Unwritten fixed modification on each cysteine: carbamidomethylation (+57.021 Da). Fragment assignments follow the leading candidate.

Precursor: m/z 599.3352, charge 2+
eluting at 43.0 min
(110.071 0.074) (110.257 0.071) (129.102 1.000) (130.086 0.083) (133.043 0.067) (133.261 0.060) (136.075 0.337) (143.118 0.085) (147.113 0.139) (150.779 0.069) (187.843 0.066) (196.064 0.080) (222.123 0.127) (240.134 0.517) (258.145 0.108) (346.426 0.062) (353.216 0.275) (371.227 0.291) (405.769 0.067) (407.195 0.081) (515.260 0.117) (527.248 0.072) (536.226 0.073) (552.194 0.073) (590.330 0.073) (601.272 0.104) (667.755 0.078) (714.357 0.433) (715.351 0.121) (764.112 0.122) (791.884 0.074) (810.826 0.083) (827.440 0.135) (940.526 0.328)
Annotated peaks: y1 +K 147.11, y3 +ME 407.20, y5 +GH 601.27, y6 +L 714.36, y7 +I 827.44, y8 +L 940.53, b2 +EK 258.15, b3 +L 371.23, y1-H2O 129.10, y1-NH3 130.09, b2-H2O 240.13, b3-H2O 353.22, p-H2O^2 590.33, imm. H 110.07
Match: EKLILGHMEK (prob. 0.99)
Precursor error: -2.4 ppm; Explained intensity: 66%; Backbone bonds with an ion: 6 of 9; Source protein: Histone acetyltransferase KAT6B (Kat6b, Q8BRB7); Measured neutral mass: 1196.656 Da; Residues whose order the peaks leave open: E1-K2, G6-H7, M8-E9

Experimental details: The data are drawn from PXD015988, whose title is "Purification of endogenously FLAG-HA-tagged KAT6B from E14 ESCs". In terms of species, the sample is from Mus musculus. Sample details: strain: E14 embryonic stem cells; material: nuclear extract; genotype: endogenous N-terminal FLAG-HA-tagged Kat6b; treatment: FLAG affinity purification, bait KAT6B; extract: anti-FLAG pull-down eluate, in-gel trypsin digest. Protease used: trypsin. Spectra from Orbitrap Fusion Lumos, fragmentation method HCD.